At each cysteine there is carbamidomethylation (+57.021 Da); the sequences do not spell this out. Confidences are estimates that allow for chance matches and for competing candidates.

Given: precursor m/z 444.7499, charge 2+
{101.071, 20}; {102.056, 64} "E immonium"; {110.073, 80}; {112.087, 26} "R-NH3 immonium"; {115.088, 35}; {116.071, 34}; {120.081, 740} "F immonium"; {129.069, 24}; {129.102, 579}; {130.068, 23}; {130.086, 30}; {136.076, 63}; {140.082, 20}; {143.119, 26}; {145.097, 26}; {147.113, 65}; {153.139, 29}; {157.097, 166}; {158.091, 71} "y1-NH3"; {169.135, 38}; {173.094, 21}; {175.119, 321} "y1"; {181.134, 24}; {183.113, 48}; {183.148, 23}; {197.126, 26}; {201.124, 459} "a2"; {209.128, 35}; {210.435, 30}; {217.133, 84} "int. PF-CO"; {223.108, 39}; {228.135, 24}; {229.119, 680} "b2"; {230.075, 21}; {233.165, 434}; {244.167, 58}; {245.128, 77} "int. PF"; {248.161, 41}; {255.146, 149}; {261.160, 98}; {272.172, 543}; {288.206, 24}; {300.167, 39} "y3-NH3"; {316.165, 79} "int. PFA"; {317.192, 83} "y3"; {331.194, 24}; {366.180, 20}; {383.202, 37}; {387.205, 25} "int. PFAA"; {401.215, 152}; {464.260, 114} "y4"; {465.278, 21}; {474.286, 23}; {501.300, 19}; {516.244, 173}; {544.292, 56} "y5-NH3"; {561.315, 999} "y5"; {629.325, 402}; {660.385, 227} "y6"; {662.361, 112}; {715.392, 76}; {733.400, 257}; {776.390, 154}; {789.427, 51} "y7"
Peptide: VEVPFAAR
Match probability: 99%
Modified residues: none; Elemental formula: C41H65N11O11; Theoretical neutral mass: 887.4865 Da; Error: -1.4 ppm

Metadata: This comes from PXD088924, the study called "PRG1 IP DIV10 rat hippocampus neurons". Source species: Rattus norvegicus. Sample details: material: primary hippocampal neurons, immunoprecipitate; time: 10 days in vitro. For digestion, trypsin was used. Instrument: Q Exactive HF-X. Where isotope peaks gave a fragment's charge, it was converted to its singly charged m/z.